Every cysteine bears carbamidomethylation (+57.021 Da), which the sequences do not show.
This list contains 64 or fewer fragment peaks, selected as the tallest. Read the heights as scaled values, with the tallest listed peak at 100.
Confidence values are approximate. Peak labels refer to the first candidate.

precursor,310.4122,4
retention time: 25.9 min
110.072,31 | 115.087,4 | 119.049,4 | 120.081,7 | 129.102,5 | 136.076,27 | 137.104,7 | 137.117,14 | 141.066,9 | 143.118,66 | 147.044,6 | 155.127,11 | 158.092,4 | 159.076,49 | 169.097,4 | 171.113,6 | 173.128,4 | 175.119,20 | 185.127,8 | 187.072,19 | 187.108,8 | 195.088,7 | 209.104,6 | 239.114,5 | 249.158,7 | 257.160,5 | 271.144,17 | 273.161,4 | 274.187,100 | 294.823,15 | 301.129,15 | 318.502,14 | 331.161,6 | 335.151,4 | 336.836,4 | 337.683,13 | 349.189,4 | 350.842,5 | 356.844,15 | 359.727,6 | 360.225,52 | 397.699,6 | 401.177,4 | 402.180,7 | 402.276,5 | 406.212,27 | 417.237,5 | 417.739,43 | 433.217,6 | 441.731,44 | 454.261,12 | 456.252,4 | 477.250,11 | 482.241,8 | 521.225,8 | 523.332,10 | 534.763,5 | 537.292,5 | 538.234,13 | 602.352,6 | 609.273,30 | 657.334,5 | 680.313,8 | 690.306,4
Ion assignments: 175.119 y1+ | 274.187 y2+ | 273.161 y4++ | 337.683 y5++ | 406.212 y6++ | 271.144 y6+++ | 441.731 y7++ | 294.823 y7+++ | 477.250 y8++ | 318.502 y8+++ | 534.763 y9++ | 356.844 y9+++ | 171.113 b2+ | 158.092 y1-NH3+ | 257.160 y2-NH3+ | 657.334 y5-NH3+ | 397.699 y6-NH3++ | 433.217 y7-NH3++ | 143.118 a2+ | 159.076 internal DA-CO | 187.072 internal DA | 209.104 internal AH | 401.177 internal ERD | 538.234 internal HERD | 110.072 immonium H
ID: GLDAAHERDVR - 99%
Modifications: none; Elemental formula: C50H83N19O18; Precursor mass error: +2.7 ppm; Backbone bonds with an ion: 8 of 10; Protein match: Synemin (SYNM, O15061); Species: Homo sapiens; Neutral mass: 1237.620 Da; Order not fixed by the main ion series: G1-L2, R8-D9

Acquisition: The sample was prepared from Homo sapiens. Recorded for this sample: material: prostate tissue, FFPE radical prostatectomy; extract: whole cell protein extract, FASP digest; method: super-SILAC spike-in, SAX fractionation, Q Exactive. Digested with trypsin. Acquired with HCD fragmentation.